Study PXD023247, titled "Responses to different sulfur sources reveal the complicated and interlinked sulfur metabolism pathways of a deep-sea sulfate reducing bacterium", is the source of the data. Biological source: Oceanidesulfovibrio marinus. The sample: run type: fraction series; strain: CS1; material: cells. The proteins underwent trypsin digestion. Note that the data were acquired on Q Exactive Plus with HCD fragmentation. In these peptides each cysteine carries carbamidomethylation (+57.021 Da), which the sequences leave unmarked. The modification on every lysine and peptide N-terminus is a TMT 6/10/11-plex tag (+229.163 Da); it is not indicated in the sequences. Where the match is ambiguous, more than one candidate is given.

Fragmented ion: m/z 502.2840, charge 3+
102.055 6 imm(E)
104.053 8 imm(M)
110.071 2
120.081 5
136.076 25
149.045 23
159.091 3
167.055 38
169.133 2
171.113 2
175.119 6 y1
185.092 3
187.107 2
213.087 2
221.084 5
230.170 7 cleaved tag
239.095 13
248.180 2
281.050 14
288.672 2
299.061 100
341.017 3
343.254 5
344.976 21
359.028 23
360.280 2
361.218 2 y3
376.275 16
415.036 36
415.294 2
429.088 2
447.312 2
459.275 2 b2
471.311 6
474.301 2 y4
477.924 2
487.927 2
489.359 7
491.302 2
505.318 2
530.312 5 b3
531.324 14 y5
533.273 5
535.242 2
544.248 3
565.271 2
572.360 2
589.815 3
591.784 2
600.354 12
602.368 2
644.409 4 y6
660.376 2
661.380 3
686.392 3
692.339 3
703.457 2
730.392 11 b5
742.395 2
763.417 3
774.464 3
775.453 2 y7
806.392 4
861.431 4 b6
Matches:
* TQAAEMLGISVR (90%)
Monoisotopic mass: 1503.8282 Da; Bonds covered: 8 of 11; Neutral mass: 1503.830 Da; Stretches of unproven order: T1-Q2, A4-E5, S10-V11